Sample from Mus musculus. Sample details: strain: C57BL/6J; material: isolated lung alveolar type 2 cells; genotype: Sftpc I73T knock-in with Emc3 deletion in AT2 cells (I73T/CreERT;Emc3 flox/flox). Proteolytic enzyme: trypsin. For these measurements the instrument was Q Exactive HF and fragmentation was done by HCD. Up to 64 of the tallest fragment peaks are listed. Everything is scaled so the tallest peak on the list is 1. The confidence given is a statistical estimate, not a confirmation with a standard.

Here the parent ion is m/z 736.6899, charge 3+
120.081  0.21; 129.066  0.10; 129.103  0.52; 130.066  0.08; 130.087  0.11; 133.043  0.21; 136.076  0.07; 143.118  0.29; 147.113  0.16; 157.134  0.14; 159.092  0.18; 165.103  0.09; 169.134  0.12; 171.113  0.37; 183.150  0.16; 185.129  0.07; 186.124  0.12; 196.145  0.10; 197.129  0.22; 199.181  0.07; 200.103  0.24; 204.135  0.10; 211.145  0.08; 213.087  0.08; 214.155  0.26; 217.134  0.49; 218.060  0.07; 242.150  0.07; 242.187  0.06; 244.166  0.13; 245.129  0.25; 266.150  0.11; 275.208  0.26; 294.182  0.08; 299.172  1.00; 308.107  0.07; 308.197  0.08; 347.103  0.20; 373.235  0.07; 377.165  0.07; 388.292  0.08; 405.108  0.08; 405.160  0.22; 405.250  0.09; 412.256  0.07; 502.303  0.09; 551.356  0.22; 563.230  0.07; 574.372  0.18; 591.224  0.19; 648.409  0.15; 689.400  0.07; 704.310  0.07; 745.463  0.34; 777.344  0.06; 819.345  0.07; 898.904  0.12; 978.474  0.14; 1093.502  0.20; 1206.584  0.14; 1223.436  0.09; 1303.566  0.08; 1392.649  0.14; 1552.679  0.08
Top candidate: VAQIPFC(cam)GEIDC(cam)EDWIKK
Estimated confidence: 99%
Next best: n/a
Monoisotopic mass: 2207.0391 Da
Explained intensity: 52%
Protein match: Bifunctional glutamate/proline--tRNA ligase (Eprs1, Q8CGC7)
Taxon: Mus musculus
Labelled peaks:
  120.081 imm. F
  129.103 y1-H2O
  130.087 y1-NH3
  133.043 imm. C(cam)
  143.118 a2
  147.113 y1
  159.092 imm. W
  171.113 b2
  275.208 y2
  299.172 b3
  347.103 int C(cam)GE
  388.292 y3
  405.108 int DC(cam)E
  405.160 int PFC(cam)
  412.256 b4
  574.372 y4
  591.224 int PFC(cam)GE
  689.400 y5
  704.310 int PFC(cam)GEI
  898.904 y14(2+)
  978.474 y7
  1093.502 y8
  1206.584 y9
  1392.649 y11
  1552.679 y12